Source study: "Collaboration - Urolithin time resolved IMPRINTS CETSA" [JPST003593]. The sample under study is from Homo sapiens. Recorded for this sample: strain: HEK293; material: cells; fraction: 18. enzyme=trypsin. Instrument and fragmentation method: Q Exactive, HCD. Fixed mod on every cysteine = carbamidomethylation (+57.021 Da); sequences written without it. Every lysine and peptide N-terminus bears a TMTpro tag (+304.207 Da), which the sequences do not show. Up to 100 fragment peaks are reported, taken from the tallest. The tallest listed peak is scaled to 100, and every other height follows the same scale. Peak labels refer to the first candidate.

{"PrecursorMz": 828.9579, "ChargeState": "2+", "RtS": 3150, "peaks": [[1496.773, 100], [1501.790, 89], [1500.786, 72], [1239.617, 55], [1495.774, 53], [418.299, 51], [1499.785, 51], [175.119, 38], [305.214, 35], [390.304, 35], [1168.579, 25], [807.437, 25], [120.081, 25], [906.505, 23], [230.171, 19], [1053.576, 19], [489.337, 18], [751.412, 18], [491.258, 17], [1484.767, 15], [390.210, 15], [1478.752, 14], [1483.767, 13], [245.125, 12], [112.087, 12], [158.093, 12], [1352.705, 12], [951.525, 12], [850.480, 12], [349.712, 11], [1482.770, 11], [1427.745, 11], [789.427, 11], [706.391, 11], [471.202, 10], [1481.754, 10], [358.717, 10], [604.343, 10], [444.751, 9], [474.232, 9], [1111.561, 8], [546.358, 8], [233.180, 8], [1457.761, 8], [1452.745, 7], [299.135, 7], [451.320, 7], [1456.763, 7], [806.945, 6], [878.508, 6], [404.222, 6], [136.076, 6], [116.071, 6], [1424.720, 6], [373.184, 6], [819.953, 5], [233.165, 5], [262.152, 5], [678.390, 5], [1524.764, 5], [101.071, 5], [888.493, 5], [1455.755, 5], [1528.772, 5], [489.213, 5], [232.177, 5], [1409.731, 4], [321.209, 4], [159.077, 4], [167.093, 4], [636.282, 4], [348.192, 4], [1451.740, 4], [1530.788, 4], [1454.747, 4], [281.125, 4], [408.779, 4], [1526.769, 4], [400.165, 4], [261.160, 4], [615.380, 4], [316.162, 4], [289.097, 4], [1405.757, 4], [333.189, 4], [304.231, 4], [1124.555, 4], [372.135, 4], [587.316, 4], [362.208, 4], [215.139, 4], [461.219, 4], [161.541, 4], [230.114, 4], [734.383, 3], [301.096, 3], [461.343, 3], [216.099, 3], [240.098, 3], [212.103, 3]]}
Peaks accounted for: y1 +R 175.119 | y2 +S 262.152 | y3 +A 333.189 | y4 +G 390.210 | y5 +T 491.258 | y6 +I 604.343 | y7 +F 751.412 | y8 +V 850.480 | y9 +T 951.525 | y10 +C 1111.561 | y11 +G 1168.579 | y12 +A 1239.617 | b1 +L 418.299 | b2 +A 489.337 | b3 +G 546.358 | b4 +C 706.391 | b5 +T 807.437 | b6 +V 906.505 | b7 +F 1053.576 | y1-NH3 158.093 | y2-NH3 245.125 | y3-NH3 316.162 | y4-NH3 373.184 | y5-NH3 474.232 | y6-NH3 587.316 | y7-NH3 734.383 | b5-H2O 789.427 | b6-H2O 888.493 | a1 390.304 | a2 461.343 | a4 678.390 | a6 878.508 | precursor-H2O(2+) 819.953 | int(TG) 159.077 | int(TGA-H2O) 212.103 | int(IT) 215.139 | int(GAS) 216.099 | int(TGA) 230.114 | int(FI-CO) 233.165 | int(FI) 261.160 | int(AGC) 289.097 | int(TVF) 348.192 | int(FIT) 362.208 | immonium R-NH3 112.087 | immonium F 120.081 | intact tag 305.214
Call: LAGCTVFITGASR
ID confidence: 99%
Modified residues: only the fixed ones | Chemical formula: C66[13C]7H122N18[15N]2O21S | Calculated mass: 1655.8990 Da | Mass error: +1.4 ppm | Cleavages seen: 12 of 12 | From protein: Hydroxysteroid dehydrogenase-like protein 2 (HSDL2, Q6YN16) | Precursor neutral mass: 1655.901 Da